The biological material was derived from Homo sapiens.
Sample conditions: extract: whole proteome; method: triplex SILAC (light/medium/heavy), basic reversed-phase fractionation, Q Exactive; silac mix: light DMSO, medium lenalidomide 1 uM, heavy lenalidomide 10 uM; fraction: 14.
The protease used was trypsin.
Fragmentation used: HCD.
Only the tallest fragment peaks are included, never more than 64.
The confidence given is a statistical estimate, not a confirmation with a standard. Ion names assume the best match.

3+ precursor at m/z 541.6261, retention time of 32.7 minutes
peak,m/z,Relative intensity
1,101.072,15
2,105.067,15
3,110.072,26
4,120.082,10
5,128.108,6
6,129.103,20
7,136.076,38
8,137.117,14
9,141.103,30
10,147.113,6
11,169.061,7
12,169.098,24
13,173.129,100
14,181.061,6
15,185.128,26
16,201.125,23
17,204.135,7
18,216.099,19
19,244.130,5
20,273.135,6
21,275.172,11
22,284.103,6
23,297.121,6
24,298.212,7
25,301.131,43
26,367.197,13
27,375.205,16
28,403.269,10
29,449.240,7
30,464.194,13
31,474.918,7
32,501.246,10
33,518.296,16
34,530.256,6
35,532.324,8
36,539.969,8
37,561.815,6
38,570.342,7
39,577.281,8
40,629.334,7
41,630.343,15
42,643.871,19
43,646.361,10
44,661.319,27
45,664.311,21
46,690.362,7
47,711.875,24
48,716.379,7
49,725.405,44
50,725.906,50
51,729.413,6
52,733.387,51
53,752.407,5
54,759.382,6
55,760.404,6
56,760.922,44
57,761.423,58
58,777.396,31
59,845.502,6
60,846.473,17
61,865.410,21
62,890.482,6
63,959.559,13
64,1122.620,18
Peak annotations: 101.072 imm. Q, 110.072 imm. H, 129.103 y1-H2O, 136.076 imm. Y, 147.113 y1, 173.129 a2, 201.125 b2, 204.135 y2, 216.099 internal SQ, 244.130 internal DK, 273.135 internal YH-CO, 275.172 y3, 301.131 internal YH, 367.197 y7++, 403.269 y4, 464.194 internal YHY, 474.918 y12+++, 501.246 b4, 518.296 y5, 561.815 y10++, 577.281 internal YHYL, 629.334 y6-NH3, 630.343 y11++, 646.361 y6, 664.311 b5, 711.875 y12++, 733.387 y7, 752.407 y13-H2O++, 759.382 b6-H2O, 777.396 b6, 846.473 y8, 890.482 b7, 959.559 y9, 1122.620 y10
Call: TVYHYLISQDKAGK [0.99]
Mods: none | Formula: C74H115N19O22 | Calculated mass: 1621.8464 Da | Mass error: +6.2 ppm | Protein match: Tyrosine-protein kinase ZAP-70 (ZAP70, P43403) | Species: Homo sapiens | Observed mass: 1621.856 Da